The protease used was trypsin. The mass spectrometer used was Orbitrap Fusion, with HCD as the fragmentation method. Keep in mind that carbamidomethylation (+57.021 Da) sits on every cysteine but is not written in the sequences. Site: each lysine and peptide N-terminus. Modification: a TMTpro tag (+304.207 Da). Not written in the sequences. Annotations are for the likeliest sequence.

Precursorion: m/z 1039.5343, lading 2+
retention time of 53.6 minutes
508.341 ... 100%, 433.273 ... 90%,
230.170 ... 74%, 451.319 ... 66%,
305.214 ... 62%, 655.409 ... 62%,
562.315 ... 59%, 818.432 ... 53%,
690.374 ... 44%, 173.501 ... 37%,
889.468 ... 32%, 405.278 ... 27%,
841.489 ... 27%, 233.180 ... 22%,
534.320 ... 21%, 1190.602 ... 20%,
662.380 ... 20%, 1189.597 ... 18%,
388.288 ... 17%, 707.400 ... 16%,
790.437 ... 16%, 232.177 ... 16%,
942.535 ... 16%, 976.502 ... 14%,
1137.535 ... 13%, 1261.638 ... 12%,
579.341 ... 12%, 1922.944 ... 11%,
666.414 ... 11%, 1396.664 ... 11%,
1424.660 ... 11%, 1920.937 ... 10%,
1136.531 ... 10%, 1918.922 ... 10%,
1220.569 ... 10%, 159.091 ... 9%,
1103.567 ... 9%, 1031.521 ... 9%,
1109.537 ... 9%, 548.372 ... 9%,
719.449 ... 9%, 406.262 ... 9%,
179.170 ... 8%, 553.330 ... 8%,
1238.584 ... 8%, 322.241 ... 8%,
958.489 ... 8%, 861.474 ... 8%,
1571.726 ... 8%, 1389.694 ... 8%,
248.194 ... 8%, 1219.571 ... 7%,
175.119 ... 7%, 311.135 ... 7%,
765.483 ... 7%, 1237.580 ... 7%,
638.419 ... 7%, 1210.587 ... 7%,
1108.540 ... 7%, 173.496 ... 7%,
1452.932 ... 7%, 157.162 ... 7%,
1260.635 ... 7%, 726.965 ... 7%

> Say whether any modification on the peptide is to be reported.
No, there is none to report.

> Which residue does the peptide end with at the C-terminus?
Lysine, i.e. K.

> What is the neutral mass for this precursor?
Subtract 1.00728 from the m/z and multiply the result by 2: 2077.054 Da.

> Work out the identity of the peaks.
y1 +K 451.319; y2 +G 508.341; y3 +F 655.409; y4 +W 841.489; y5 +T 942.535; y7 +SC 1189.597; y8 +A 1260.635; b1 +Q 433.273; b2 +E 562.315; b3 +Q 690.374; b4 +Q 818.432; b5 +A 889.468; b6 +S 976.502; b7 +C 1136.531; b8 +T 1237.580; b6-H2O 958.489; b8-H2O 1219.571; a1 405.278; a2 534.320; a3 662.380; a4 790.437; a5 861.474; a7 1108.540; immonium W 159.091; tag ion 305.214; a7 isotope 1109.537; b7 isotope 1137.535; y7 isotope 1190.602; b8-H2O isotope 1220.569; b8 isotope 1238.584

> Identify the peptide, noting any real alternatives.
QEQQASCTWFGK (almost certain, 99%)